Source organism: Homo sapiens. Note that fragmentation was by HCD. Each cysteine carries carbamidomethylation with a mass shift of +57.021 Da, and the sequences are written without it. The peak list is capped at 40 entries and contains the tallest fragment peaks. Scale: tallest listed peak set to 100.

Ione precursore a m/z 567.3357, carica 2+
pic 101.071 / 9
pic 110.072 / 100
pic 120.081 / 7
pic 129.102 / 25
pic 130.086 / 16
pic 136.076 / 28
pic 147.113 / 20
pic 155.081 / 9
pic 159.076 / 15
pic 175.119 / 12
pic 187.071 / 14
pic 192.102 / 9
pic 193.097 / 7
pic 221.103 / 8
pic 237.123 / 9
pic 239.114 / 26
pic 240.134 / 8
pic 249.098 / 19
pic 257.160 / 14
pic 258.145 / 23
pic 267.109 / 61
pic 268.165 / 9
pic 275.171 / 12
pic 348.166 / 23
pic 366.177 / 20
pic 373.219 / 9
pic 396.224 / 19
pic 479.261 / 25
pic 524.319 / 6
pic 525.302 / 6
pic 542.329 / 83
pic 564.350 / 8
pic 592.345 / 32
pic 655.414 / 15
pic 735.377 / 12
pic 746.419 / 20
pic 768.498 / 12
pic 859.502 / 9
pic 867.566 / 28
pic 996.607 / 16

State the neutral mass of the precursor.
1132.657 Da, i.e. (m/z − 1.00728) × 2.

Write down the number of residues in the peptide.
Its length is 10 residues.

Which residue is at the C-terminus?
Residue: lysine (K).

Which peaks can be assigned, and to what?
147.113,y1 +K
275.171,y2 +Q
542.329,y5 +PGL
655.414,y6 +L
768.498,y7 +L
867.566,y8 +V
996.607,y9 +E
267.109,b2 +HE
366.177,b3 +V
479.261,b4 +L
592.345,b5 +L
746.419,b7 +PG
859.502,b8 +L
129.102,y1-H2O
130.086,y1-NH3
257.160,y2-H2O
258.145,y2-NH3
525.302,y5-NH3
249.098,b2-H2O
348.166,b3-H2O
239.114,a2
564.350,a5
155.081,int. PG
268.165,int. LPG
396.224,int. PGLQ
101.071,immonium Q
110.072,immonium H

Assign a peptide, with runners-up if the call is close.
HEVLLPGLQK
P(correct): 99%

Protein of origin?
Fumarate hydratase, mitochondrial (FH, P07954), residues 204 to 213.

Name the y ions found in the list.
y1, y2, y5, y6, y7, y8 and y9.